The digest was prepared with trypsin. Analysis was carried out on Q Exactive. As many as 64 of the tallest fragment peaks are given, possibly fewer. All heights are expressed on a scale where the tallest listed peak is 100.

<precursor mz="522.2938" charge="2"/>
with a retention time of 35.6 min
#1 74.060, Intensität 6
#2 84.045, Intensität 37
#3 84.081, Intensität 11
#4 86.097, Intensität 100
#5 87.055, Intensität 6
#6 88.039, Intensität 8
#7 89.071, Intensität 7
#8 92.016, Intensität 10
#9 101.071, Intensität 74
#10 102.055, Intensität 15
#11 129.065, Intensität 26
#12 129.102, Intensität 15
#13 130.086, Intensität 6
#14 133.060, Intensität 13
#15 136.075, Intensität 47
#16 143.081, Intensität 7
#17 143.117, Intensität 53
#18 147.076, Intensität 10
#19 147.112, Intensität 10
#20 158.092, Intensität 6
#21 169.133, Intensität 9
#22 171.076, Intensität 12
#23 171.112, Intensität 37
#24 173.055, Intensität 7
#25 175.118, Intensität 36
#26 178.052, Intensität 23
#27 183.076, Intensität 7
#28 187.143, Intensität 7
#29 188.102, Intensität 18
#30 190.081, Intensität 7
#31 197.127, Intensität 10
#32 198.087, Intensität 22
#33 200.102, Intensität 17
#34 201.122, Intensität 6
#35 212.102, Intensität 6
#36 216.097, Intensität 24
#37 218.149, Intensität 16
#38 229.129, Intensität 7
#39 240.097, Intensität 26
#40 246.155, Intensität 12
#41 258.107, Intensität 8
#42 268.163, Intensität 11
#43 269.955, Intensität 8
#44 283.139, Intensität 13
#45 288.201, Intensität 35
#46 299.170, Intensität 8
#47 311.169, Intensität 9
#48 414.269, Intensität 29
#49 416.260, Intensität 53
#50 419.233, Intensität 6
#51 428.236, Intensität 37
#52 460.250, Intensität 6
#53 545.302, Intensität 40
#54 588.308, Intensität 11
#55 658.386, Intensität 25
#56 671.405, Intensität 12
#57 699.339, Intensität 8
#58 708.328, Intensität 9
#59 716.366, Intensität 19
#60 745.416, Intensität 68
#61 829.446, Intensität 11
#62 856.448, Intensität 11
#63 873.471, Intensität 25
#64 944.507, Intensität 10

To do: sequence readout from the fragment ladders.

At charge 2+, a precursor m/z of 522.2938 gives a neutral mass of 1042.573 Da.

y series from the C-terminal end, starting value H2O + H+ (19.018):
y1 175.118: +156.100 = R
y2 246.155: +71.037 = A
y4 416.260: +170.105 = tentatively A + V, or G + L/I, order unknown
y5 545.302: +129.042 = E
y6 658.386: +113.084 = L/I
y7 745.416: +87.030 = S
y8 873.471: +128.055 = Q
y9 944.507: +71.036 = A
MH+ - last y ion: 99.07 = V

From a start of one proton (1.007), the b ions read from the N-terminal end:
b2 171.112: +170.105 = tentatively A + V, or G + L/I, order unknown
b3 299.170: +128.058 = Q

Putting the steps together: VAQSLE[gap 170.105]AR. This is not a full sequence. L is written for L/I.

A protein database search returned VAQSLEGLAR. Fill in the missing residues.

The gap of 170.105 is GL, calculated 170.106.
Calculated mass 1042.577 Da; observed 1042.573 Da.

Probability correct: 99%
Fragment assignments:
  84.045 imm. E-H2O
  86.097 imm. L/I
  101.071 imm. Q
  102.055 imm. E
  143.117 a2
  158.092 y1-NH3
  171.112 b2
  175.118 y1
  188.102 internal QS-CO
  198.087 internal QS-H2O
  200.102 internal AQ
  201.122 internal SL
  216.097 internal QS
  229.129 y2-NH3
  246.155 y2
  299.170 b3
  416.260 y4
  428.236 y8-H2O++
  545.302 y5
  658.386 y6
  745.416 y7
  856.448 y8-NH3
  873.471 y8
  944.507 y9